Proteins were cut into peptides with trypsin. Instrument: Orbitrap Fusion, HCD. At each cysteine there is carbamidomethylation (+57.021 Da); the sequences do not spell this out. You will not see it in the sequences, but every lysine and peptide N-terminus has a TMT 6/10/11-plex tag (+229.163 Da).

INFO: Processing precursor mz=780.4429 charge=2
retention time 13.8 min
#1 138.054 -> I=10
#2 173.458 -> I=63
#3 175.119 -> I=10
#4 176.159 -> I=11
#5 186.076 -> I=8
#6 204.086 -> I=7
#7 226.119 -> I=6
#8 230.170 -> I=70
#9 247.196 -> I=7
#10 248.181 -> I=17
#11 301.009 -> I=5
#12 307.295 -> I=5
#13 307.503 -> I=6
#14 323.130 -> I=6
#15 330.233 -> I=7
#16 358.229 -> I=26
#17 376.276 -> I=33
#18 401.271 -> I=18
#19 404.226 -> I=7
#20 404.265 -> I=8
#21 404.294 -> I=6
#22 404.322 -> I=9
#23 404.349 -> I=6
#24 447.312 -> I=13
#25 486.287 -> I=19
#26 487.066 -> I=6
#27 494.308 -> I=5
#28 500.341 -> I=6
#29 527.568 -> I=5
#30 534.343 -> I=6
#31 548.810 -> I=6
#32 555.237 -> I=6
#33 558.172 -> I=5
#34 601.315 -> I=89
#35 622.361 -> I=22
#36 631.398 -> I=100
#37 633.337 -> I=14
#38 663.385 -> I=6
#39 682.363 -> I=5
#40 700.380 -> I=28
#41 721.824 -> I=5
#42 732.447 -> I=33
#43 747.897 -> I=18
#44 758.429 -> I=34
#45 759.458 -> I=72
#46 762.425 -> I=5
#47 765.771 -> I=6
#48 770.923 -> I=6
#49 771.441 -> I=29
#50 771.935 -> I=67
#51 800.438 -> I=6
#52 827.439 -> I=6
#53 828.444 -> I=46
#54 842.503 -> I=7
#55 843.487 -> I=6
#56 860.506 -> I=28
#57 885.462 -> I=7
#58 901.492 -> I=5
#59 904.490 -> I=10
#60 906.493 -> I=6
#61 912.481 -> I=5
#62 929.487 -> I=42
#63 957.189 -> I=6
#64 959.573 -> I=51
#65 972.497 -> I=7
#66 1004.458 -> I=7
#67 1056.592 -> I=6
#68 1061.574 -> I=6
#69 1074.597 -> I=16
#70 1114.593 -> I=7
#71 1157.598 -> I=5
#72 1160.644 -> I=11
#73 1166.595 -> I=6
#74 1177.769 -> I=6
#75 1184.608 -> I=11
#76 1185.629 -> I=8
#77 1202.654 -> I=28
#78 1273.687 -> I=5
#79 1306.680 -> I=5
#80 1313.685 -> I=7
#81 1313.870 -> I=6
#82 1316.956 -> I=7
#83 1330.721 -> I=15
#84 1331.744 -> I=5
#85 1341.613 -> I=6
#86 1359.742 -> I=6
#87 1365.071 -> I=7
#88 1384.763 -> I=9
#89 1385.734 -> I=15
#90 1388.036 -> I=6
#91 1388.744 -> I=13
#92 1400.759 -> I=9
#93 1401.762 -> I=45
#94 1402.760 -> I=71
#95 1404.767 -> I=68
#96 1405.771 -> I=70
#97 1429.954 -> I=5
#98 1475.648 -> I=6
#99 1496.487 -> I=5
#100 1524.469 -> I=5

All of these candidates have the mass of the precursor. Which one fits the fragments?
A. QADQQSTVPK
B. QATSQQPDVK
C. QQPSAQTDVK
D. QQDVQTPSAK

D: QQDVQTPSAK.

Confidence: confident, 99%
Ion assignments:
230.170  tag ion
330.233  a1
358.229  b1
376.276  y1
447.312  y2
486.287  b2
534.343  y3
601.315  b3
631.398  y4
682.363  b4-H2O
700.380  b4
732.447  y5
771.441  p-H2O^2
771.935  p-NH3^2
828.444  b5
843.487  y6-NH3
860.506  y6
901.492  a6
929.487  b6
959.573  y7
1056.592  y8-H2O
1074.597  y8
1166.595  b9-H2O
1184.608  b9
1185.629  y9-NH3
1202.654  y9